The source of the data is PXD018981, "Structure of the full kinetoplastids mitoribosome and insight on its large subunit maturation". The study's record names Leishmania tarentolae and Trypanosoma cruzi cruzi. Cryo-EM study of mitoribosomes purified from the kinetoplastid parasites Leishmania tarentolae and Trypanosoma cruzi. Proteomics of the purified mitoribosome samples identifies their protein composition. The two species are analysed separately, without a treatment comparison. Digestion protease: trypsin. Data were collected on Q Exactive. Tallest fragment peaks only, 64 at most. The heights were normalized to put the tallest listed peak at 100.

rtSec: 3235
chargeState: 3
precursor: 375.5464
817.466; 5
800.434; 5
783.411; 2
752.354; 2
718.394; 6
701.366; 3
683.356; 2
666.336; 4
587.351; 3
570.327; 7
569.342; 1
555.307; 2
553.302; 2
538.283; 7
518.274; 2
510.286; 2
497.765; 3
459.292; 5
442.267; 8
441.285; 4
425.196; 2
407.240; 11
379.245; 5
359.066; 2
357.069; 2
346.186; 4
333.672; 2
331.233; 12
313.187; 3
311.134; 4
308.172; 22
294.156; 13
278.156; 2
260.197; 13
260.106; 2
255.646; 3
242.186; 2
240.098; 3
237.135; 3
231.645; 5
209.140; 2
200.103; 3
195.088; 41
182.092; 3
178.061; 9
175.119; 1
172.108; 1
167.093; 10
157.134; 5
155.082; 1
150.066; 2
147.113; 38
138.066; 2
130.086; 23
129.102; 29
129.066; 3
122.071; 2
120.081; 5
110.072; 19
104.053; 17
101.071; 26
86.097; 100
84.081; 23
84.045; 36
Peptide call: LGHVMQQALK - firm, 99%
Mods: none | Elemental formula: C49H85N15O13S | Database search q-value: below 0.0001 | From protein: Uncharacterized protein (LtaPh_1507700, A0A640KDV4) | Residues: 353-362 | Taxon: Leishmania tarentolae | Order not shown by the fragments: L1-H3
Explained peaks: 84.045 immonium Q-NH3; 84.081 immonium K-NH3; 86.097 immonium L/I; 101.071 immonium Q; 104.053 immonium M; 110.072 immonium H; 129.102 y1-H2O; 130.086 y1-NH3; 147.113 y1; 167.093 GH-CO internal; 172.108 QA-CO internal; 195.088 GH internal; 200.103 QA internal; 209.140 HV-CO internal; 237.135 HV internal; 242.186 y2-H2O; 260.106 MQ internal; 260.197 y2; 294.156 GHV internal; 308.172 b3; 313.187 QAL internal; 331.233 y3; 333.672 b6^2; 379.245 a4; 407.240 b4; 425.196 GHVM internal; 441.285 y4-H2O; 442.267 y4-NH3; 459.292 y4; 497.765 y9-NH3^2; 510.286 a5; 538.283 b5; 570.327 y5-NH3; 587.351 y5; 666.336 b6; 701.366 y6-NH3; 718.394 y6; 800.434 y7-NH3; 817.466 y7